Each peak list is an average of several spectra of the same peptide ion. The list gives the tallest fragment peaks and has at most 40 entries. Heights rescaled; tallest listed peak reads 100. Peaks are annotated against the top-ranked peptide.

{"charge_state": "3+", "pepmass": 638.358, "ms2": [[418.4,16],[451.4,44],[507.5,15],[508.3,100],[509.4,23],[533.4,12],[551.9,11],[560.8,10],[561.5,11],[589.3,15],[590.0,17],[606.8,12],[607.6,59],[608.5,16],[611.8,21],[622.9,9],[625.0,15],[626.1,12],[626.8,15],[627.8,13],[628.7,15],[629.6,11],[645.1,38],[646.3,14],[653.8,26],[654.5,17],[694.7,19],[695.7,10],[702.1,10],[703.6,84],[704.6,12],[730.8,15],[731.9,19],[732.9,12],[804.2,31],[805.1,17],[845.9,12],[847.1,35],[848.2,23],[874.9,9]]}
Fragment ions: 451.4 -> y1 +K(itraq8); 508.3 -> y2 +G; 607.6 -> y3 +V; 418.4 -> b1 +(itraq8)-I; 533.4 -> b2 +D; 560.8 -> b8 2+; 653.8 -> b9 2+ +W; 703.6 -> b10 2+ +V; 731.9 -> b11 2+ +G; 645.1 -> b9-H2O 2+; 509.4 -> y2 M+1; 608.5 -> y3 M+1
Interpretation: (itraq8)-IDISGQN(deam)SWVGK(itraq8), likely or (itraq8)-IDISGQ(deam)NSWVGK(itraq8), unlikely

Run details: The sample was sourced from Arabidopsis thaliana. How were the ions fragmented? By CID. Low-resolution MS/MS; allow 0.5 m/z on fragment masses.